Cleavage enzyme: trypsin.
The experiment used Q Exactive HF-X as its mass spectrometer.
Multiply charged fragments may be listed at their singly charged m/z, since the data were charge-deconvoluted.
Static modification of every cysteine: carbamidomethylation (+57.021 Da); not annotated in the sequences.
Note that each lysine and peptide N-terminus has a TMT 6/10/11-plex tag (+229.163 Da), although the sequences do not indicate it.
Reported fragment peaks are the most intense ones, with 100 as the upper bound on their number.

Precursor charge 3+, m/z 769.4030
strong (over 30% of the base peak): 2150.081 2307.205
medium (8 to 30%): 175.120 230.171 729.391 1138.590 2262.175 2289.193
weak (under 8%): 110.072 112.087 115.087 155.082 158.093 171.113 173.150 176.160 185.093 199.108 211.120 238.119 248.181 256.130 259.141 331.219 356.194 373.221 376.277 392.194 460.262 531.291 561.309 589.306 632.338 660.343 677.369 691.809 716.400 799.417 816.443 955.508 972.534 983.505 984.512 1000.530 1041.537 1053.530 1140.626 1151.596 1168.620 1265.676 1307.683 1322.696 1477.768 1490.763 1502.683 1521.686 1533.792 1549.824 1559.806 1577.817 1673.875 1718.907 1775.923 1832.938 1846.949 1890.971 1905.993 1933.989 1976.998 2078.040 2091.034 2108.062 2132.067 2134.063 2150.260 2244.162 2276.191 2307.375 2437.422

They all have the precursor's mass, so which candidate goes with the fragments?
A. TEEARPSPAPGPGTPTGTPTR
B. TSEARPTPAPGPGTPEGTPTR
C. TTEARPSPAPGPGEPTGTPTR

Answer: A, TEEARPSPAPGPGTPTGTPTR. Number of matched b and y ions: 23 for A, 12 for B and 14 for C.

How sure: 0.99
Identified fragments:
112.087 → imm R-17
158.093 → y1-17
175.120 → y1
230.171 → cleaved tag
238.119 → int(SPA-18)
256.130 → int(SPA)
259.141 → y2-17
331.219 → b1
356.194 → y3-17
373.221 → y3
460.262 → b2
531.291 → y5
561.309 → a3
589.306 → b3
632.338 → y6
660.343 → b4
729.391 → y7
799.417 → b5-17
816.443 → b5
972.534 → a7
983.505 → b7-17
984.512 → y10
1000.530 → b7
1041.537 → y11
1138.590 → y12
1140.626 → a9
1151.596 → b9-17
1168.620 → b9
1265.676 → b10
1322.696 → b11
1490.763 → y16
1549.824 → a14
1559.806 → b14-18
1577.817 → b14
1775.923 → b16
1832.938 → b17
1846.949 → y19
1905.993 → a18
1933.989 → b18